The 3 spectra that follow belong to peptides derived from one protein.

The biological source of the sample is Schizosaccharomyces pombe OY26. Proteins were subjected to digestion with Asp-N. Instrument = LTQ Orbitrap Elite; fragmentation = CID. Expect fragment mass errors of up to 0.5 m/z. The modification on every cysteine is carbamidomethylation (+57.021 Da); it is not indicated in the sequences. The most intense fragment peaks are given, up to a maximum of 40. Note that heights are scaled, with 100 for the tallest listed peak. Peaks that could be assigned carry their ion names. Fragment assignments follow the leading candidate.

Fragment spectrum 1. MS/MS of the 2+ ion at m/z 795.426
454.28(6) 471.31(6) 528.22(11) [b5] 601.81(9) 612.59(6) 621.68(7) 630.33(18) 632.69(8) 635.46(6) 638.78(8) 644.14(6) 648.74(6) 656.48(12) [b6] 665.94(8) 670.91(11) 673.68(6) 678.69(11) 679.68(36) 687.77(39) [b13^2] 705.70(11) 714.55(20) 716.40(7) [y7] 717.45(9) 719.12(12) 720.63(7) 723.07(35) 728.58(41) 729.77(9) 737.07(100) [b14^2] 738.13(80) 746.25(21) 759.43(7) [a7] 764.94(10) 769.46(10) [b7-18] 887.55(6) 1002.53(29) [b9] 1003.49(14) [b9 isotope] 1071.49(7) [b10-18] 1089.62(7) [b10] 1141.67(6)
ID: DAQGRKMSKSLGNVV (confidence 99%)

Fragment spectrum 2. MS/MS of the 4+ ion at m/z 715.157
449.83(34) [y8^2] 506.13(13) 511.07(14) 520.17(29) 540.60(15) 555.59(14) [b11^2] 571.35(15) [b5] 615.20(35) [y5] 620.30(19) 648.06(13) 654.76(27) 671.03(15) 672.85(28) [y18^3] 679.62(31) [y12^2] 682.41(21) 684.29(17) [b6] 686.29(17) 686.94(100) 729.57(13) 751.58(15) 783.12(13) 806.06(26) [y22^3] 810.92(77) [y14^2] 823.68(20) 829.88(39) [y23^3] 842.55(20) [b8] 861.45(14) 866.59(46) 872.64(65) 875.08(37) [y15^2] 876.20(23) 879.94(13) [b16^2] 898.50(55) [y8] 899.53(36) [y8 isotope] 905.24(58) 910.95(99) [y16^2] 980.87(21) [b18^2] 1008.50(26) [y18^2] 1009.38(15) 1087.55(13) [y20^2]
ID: DKKAKIASPVAEYVEKTTPGEKKVLQ (confidence 99%)

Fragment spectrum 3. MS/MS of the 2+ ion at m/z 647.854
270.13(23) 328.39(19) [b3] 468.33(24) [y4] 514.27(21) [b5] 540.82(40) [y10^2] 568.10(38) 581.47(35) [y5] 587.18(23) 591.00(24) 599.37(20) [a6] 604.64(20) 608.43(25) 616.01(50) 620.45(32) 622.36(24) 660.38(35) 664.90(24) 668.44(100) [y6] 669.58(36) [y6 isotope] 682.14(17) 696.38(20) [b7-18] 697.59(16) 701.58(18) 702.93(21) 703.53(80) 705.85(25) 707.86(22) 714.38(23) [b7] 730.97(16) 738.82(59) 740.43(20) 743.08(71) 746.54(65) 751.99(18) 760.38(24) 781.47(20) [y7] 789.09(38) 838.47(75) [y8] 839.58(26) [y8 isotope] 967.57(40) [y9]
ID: DVIEGISLQALH (confidence 99%)

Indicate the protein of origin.
Valine--tRNA ligase (vas2, O75005).

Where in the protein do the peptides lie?
DKKAKIASPVAEYVEKTTPGEKKVLQ (62-87), DAQGRKMSKSLGNVV (647-661), DVIEGISLQALH (665-676).

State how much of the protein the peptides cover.
53 of 980 residues; coverage 5%.